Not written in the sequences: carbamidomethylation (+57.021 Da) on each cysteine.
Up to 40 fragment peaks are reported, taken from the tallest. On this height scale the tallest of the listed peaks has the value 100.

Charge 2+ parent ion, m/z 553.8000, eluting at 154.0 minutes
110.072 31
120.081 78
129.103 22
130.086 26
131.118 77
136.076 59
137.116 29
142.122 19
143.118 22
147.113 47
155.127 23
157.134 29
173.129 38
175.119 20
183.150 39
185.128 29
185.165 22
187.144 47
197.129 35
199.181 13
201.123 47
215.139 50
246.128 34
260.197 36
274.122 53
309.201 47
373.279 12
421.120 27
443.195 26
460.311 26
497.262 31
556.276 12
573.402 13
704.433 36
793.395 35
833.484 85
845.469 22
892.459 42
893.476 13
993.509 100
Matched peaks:
| m/z | ion |
|---|---|
| 147.113 | y1 |
| 260.197 | y2 |
| 373.279 | y3 |
| 460.311 | y4 |
| 573.402 | y5 |
| 704.433 | y6 |
| 833.484 | y7 |
| 993.509 | y8 |
| 497.262 | y8²⁺ |
| 274.122 | b2 |
| 129.103 | y1-H2O |
| 130.086 | y1-NH3 |
| 246.128 | a2 |
| 421.120 | internal CEM |
Peptide call: ICEMLSLLK
Probability correct: 99%
Modified residues: only the fixed ones
Intensity explained: 38%
From protein: Bcl-2-related protein A1 (BCL2A1, Q16548)
Location: 164-172
Organism: Homo sapiens
Measured neutral mass: 1105.585 Da

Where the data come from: Material from Homo sapiens was analysed. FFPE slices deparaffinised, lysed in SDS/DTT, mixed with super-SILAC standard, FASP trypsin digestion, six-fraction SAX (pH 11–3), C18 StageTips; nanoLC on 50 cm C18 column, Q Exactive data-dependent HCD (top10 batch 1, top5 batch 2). Experimental condition: material: formalin-fixed paraffin-embedded tumor tissue; clinical group: diffuse large B-cell lymphoma; mixed: patient tumor and super-SILAC cell line standard; extract: tryptic peptides, strong anion exchange fractionation. Digestion was done with trypsin. The fragmentation method was HCD.